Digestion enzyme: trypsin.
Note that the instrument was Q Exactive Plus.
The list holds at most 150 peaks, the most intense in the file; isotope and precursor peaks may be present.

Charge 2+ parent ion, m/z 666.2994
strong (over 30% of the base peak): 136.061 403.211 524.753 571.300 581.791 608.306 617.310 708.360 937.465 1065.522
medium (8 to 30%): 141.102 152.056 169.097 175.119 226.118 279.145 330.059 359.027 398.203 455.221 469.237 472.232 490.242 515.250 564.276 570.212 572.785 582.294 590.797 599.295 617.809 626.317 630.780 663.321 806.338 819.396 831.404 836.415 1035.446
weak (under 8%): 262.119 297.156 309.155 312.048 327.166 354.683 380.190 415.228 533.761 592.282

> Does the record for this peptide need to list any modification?
Yes, the peptide has phosphorylation on S8.

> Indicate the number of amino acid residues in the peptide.
11 residues in total.

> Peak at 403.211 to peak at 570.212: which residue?
The match is serine (S) with phosphorylation: gap 167.001, residue mass 166.998.

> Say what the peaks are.
175.119,y1
403.211,y3
570.212,y4
806.338,y6
1035.446,y8
630.780,y10^2
169.097,b2
297.156,b3
398.203,b4
663.321,b6
472.232,y4-98
571.300,y5-98
708.360,y6-98
354.683,y6-98^2
836.415,y7-98
937.465,y8-98
469.237,y8-98^2
1065.522,y9-98
581.791,y10-98^2
279.145,b3-18
380.190,b4-18
831.404,b8-98
141.102,a2
617.310,prec-98^2
226.118,int. PQ
309.155,int. PQT-18
327.166,int. PQT
592.282,int. PQTQH
582.294,y10-98^2 13C
617.809,prec-98^2 13C

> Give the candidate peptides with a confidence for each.
APQTQHVS[+79.9663]PMR
Chance of being right: 99%

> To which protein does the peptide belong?
Elongation factor 1-delta (EEF1D, P29692), residues 126 to 136.

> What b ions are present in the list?
b2, b3, b4 and b6.

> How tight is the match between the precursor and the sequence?
The calculated m/z equals 666.2999; accordingly, the error equals -0.8 ppm.